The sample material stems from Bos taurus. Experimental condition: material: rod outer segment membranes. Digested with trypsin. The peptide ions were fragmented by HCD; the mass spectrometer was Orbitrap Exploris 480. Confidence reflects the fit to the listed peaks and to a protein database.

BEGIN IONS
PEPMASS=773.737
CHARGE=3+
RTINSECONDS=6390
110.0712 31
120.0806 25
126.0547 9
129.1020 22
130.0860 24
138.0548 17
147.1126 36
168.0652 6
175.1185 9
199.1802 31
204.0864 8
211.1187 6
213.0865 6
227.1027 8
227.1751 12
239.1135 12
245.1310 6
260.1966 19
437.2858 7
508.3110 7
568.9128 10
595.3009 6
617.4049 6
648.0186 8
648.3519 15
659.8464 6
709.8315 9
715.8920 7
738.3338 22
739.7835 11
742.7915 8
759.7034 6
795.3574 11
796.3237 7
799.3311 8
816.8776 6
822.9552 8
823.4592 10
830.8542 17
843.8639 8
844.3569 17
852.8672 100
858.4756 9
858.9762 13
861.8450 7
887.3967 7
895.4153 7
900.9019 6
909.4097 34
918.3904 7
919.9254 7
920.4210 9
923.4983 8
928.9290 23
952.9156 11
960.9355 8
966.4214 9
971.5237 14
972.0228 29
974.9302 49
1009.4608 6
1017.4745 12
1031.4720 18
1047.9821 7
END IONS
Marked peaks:
175.1185,y(1) +R
595.3009,y(10) 2+
715.8920,y(12) 2+ +IK
822.9552,y(14) 2+ +TI
858.4756,y(15) 2+ +A
971.5237,y(17) 2+ +PE
648.0186,y(17) 3+
213.0865,b(2)-H2O
120.0806,immonium F
648.3519,y(17) 3+ M+1
823.4592,y(14) 2+ M+1
858.9762,y(15) 2+ M+1
972.0228,y(17) 2+ M+1
Best hit: ETFPEATIIKPAEIFGREDR
Assignment confidence: highly likely, 90%
Formula: C104H163N27O33
Theoretical neutral mass: 2318.1907 Da
Intensity explained: 18%
Protein match: NADH dehydrogenase [ubiquinone] 1 alpha subcomplex subunit 9, mitochondrial (NDUFA9, P34943)
Position in protein: 193-212
Taxon: Bos taurus
Order not fixed by the main ion series: E1-F3, P4-E5, T7-I8, I9-K10, P11-D19